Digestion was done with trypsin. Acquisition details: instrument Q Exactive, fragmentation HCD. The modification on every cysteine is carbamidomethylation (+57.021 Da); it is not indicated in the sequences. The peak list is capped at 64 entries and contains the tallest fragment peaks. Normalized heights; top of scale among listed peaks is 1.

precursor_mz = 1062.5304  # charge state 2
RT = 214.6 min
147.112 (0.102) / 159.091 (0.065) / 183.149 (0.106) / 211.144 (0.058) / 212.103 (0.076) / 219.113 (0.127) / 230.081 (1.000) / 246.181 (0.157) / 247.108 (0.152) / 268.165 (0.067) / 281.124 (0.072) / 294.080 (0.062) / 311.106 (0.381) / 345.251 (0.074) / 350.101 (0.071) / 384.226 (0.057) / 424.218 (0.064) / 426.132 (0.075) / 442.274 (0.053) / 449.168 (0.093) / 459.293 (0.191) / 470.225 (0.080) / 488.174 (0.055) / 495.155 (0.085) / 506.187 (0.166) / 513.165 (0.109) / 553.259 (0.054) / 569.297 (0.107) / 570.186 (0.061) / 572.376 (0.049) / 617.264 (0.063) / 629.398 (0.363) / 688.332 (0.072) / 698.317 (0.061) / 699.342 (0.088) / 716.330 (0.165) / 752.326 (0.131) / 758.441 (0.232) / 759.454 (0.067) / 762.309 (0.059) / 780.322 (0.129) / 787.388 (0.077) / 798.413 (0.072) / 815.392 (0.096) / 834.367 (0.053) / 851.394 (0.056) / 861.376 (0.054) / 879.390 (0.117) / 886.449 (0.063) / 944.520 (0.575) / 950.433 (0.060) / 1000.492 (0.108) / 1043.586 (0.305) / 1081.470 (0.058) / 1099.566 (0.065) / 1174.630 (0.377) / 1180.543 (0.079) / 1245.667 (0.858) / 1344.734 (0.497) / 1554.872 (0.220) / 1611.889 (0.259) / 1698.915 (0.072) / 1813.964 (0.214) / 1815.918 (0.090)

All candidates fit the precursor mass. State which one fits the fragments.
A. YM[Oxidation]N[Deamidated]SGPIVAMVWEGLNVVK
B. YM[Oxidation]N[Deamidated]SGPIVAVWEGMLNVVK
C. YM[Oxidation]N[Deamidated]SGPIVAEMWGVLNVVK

YM[Oxidation]N[Deamidated]SGPIVAMVWEGLNVVK, choice A.

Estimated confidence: 0.99
Peaks accounted for: 147.112 (y1) | 159.091 (imm. W) | 183.149 (internal-PI-CO) | 211.144 (internal-PI) | 246.181 (y2) | 247.108 (b2-CH4SO) | 268.165 (internal-GPI) | 311.106 (b2) | 345.251 (y3) | 350.101 (internal-M[Oxidation]N[Deamidated]S) | 384.226 (internal-GLNV) | 426.132 (b3) | 449.168 (b4-CH4SO) | 459.293 (y4) | 495.155 (b4-H2O) | 506.187 (b5-CH4SO) | 513.165 (b4) | 570.186 (b5) | 572.376 (y5) | 629.398 (y6) | 716.330 (b7-CH4SO) | 752.326 (a7) | 758.441 (y7) | 762.309 (b7-H2O) | 780.322 (b7) | 815.392 (b8-CH4SO) | 851.394 (a8) | 861.376 (b8-H2O) | 879.390 (b8) | 944.520 (y8) | 950.433 (b9) | 1043.586 (y9) | 1081.470 (b10) | 1174.630 (y10) | 1180.543 (b11) | 1245.667 (y11) | 1344.734 (y12) | 1554.872 (y14) | 1611.889 (y15) | 1698.915 (y16) | 1813.964 (y17)